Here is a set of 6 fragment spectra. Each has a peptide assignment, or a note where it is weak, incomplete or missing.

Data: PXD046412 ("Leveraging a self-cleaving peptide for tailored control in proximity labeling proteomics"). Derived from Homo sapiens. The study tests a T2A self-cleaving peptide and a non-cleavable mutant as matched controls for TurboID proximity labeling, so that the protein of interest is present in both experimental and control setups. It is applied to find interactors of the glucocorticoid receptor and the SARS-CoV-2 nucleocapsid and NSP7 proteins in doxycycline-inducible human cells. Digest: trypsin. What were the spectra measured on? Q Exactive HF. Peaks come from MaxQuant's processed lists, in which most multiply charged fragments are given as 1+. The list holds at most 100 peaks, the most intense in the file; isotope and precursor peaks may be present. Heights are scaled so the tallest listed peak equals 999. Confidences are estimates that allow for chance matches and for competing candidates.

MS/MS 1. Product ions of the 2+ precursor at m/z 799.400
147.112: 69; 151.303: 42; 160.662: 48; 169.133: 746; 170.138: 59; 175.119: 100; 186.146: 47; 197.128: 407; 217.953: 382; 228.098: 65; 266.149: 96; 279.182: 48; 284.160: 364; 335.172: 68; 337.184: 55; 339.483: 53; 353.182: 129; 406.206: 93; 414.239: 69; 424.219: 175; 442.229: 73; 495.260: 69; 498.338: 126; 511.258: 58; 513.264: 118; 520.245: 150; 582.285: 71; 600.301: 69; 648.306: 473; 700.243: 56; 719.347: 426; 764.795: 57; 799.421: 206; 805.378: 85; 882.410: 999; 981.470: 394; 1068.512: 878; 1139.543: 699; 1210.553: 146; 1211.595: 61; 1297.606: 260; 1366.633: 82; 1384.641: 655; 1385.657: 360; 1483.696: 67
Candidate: no peptide assigned

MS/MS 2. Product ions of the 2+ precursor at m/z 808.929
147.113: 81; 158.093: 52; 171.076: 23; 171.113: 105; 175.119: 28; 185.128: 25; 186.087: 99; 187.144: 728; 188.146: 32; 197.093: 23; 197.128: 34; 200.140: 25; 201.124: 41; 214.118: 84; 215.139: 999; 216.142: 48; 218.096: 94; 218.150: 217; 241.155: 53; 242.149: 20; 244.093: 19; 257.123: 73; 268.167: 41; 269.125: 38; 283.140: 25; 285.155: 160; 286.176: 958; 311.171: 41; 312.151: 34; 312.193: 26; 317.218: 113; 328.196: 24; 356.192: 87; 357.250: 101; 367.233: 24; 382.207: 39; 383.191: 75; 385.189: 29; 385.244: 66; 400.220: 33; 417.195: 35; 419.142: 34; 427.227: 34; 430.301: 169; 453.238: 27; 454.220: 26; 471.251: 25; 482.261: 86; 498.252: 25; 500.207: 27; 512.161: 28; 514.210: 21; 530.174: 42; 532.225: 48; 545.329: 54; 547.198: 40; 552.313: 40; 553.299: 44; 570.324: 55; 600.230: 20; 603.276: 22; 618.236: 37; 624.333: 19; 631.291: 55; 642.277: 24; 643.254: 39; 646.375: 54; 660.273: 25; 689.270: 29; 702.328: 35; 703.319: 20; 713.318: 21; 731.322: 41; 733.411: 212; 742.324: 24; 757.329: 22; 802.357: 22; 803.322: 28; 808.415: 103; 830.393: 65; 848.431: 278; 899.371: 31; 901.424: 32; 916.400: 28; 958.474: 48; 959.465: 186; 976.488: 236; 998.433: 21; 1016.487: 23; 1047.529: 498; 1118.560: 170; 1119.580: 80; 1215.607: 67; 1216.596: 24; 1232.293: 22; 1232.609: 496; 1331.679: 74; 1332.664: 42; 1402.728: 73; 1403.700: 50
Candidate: no peptide assigned

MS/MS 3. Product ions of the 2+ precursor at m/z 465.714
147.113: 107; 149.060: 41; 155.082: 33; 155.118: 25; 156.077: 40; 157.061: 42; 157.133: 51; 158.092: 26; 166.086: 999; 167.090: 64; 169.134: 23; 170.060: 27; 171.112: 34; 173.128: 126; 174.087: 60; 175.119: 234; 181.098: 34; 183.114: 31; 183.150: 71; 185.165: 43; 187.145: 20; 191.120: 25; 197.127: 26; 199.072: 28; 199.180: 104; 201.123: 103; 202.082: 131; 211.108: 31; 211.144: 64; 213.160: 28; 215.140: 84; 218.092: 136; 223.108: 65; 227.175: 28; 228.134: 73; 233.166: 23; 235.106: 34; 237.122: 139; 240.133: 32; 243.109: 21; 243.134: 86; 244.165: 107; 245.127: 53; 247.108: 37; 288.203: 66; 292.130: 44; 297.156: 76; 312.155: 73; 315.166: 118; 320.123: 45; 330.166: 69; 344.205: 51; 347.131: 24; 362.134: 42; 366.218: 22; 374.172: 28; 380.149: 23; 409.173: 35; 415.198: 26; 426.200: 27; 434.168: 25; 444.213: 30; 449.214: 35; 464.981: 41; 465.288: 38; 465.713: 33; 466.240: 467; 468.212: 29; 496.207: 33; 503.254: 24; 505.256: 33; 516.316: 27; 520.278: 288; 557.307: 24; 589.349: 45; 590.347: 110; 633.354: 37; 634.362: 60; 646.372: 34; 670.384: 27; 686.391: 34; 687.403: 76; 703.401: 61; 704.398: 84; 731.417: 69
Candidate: no reliable match

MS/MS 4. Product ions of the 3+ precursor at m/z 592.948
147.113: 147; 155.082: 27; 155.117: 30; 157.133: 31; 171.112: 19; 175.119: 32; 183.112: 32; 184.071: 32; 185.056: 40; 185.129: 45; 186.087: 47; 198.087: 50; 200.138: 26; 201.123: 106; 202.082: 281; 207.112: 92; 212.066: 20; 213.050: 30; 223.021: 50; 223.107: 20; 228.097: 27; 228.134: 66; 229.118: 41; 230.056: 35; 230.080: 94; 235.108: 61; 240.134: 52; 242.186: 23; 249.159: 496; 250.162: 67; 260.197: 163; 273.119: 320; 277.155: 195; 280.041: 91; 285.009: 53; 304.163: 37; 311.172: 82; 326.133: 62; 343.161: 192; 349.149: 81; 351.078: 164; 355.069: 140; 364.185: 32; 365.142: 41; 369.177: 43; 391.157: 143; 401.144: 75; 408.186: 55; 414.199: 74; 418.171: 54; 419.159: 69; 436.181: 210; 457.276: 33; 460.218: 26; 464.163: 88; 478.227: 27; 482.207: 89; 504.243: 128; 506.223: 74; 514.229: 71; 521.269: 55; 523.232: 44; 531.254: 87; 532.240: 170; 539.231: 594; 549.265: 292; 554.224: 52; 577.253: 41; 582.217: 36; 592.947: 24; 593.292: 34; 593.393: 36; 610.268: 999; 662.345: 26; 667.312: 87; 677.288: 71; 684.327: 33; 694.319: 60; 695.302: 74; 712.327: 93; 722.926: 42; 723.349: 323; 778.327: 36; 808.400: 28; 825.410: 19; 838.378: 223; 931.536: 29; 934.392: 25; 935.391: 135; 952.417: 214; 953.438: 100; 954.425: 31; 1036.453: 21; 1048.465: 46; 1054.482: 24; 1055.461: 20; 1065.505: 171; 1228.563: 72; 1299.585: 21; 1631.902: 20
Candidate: unknown

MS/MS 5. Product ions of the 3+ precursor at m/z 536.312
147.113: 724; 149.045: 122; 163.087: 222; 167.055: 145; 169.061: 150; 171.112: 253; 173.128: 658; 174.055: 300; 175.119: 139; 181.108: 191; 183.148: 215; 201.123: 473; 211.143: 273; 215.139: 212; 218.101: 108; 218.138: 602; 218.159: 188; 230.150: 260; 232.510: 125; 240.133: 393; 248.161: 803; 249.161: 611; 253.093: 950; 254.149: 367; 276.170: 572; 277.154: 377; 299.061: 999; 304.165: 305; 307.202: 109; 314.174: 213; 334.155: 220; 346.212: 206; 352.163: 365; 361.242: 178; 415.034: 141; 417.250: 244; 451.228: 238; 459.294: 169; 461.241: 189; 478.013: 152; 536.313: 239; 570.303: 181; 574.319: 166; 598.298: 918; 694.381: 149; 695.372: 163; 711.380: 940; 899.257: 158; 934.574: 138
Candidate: not identified

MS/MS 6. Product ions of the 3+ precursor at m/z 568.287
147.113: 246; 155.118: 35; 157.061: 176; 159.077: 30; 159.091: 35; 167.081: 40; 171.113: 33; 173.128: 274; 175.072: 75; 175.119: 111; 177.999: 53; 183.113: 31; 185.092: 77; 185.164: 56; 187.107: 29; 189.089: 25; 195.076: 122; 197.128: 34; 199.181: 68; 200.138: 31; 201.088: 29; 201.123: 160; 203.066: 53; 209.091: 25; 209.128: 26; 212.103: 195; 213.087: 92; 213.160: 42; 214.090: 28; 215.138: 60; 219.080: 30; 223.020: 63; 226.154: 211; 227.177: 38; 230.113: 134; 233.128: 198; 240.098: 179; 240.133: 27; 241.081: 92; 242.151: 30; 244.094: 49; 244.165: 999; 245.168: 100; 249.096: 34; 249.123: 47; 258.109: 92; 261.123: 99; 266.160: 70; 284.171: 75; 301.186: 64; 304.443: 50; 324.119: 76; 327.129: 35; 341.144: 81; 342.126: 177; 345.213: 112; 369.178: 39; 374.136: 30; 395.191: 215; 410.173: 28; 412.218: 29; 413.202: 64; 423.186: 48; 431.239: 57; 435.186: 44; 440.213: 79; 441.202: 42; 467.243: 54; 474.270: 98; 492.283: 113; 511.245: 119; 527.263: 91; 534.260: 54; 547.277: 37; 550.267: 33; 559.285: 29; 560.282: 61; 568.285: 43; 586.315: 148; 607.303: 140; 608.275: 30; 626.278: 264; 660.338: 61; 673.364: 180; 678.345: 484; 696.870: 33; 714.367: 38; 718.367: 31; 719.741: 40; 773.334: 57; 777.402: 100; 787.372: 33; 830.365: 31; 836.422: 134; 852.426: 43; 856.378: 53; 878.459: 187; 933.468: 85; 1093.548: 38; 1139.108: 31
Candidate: unassigned